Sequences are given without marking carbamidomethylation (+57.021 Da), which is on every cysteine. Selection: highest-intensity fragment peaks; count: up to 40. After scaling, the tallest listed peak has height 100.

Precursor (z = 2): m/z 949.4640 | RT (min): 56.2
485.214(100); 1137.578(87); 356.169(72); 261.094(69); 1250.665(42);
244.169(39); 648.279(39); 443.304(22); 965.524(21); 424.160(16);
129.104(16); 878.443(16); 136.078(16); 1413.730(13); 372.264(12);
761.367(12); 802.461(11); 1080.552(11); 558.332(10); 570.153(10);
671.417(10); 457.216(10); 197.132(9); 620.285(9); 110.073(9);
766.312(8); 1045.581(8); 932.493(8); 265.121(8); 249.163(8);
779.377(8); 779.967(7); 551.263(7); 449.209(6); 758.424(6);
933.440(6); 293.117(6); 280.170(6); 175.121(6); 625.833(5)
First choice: (pyro)-QLMEYLGDYMLDAKPK (very high, 99%)
PTMs: cyclisation to pyroglutamate on the N-terminus; Calculated mass: 1896.9002 Da; Protein match: Ubiquitin carboxyl-terminal hydrolase MINDY-2 (MINDY2, Q8NBR6); Species: Homo sapiens; Precursor neutral mass: 1896.913 Da; Stretches of unproven order: Q1-M3, P15-K16
Annotated peaks:
485.214(100) <b_4>; 1137.578(87) <y_10>; 356.169(72) <b_3>; 261.094(69) <ME internal>; 1250.665(42) <y_11>;
244.169(39) <y_2>; 648.279(39) <b_5>; 443.304(22) <y_4>; 965.524(21) <y_8>; 424.160(16) <MEY internal>;
129.104(16) <y_1-18>; 878.443(16) <n/a>; 136.078(16) <immonium Y>; 1413.730(13) <y_12>; 372.264(12) <y_3>;
761.367(12) <b_6>; 802.461(11) <y_7>; 1080.552(11) <y_9>; 558.332(10) <y_5>; 570.153(10) <n/a>;
671.417(10) <y_6>; 457.216(10) <a_4>; 197.132(9) <a_2>; 620.285(9) <a_5>; 110.073(9) <n/a>;
766.312(8) <n/a>; 1045.581(8) <n/a>; 932.493(8) <n/a>; 265.121(8) <EY-28 internal>; 249.163(8) <n/a>;
779.377(8) <n/a>; 779.967(7) <n/a>; 551.263(7) <n/a>; 449.209(6) <YLGD internal>; 758.424(6) <n/a>;
933.440(6) <n/a>; 293.117(6) <EY internal>; 280.170(6) <n/a>; 175.121(6) <n/a>; 625.833(5) <y_11^2>

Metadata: Sample organism: Homo sapiens. Acquired with HCD fragmentation.